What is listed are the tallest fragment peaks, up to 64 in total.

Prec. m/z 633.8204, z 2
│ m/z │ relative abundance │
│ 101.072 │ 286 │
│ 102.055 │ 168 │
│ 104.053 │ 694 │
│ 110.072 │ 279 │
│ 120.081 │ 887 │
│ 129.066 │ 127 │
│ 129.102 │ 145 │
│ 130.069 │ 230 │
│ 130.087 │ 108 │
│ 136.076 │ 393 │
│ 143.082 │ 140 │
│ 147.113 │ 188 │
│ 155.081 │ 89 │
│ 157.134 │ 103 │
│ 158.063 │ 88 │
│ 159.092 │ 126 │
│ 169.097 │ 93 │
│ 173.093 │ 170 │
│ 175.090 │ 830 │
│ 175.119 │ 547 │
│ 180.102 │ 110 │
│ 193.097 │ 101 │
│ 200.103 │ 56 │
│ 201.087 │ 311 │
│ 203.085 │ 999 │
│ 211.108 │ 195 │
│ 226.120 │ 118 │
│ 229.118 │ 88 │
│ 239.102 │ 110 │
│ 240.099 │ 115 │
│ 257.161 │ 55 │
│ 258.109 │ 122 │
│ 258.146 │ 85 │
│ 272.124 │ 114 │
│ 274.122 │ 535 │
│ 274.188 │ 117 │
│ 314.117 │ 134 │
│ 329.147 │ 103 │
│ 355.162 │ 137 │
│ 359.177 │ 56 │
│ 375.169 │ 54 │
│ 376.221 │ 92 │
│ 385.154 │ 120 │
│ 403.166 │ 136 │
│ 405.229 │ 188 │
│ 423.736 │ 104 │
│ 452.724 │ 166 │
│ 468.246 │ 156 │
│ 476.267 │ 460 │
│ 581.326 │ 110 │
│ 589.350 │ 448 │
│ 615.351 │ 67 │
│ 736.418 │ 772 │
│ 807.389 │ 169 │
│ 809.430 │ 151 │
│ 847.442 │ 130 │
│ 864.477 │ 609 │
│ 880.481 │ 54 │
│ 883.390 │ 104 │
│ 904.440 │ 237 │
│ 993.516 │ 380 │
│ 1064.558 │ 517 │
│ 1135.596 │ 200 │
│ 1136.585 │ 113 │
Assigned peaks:
imm. Q	101.072
imm. E	102.055
imm. M	104.053
imm. F	120.081
AA internal	143.082
AE-CO internal	173.093
a2	175.090
y1	175.119
AE internal	201.087
b2	203.085
EQ-H2O internal	240.099
y2-NH3	257.161
EQ internal	258.109
AAE internal	272.124
b3	274.122
y2	274.188
AEQ internal	329.147
a4	375.169
b4-H2O	385.154
b4	403.166
y3	405.229
y4	476.267
y5	589.350
y6	736.418
y7	864.477
y8	993.516
y9	1064.558
y10	1135.596
Putative IDs:
1) MAAEQFLAMVR (99%)
Mods: none
Formula: C55H91N15O15S2
Calculated monoisotopic mass: 1265.6260 Da
Precursor error: +0.2 ppm
Taxon: Paracoccus denitrificans
Observed mass: 1265.626 Da
Residues whose order the peaks leave open: none

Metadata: Derived from Paracoccus denitrificans PD1222. The sample: strain: PD1222; material: cells; time: mid-exponential phase; extract: SDS lysate, tryptic peptides (SP3). The proteins were cleaved with trypsin. Acquired on Q Exactive.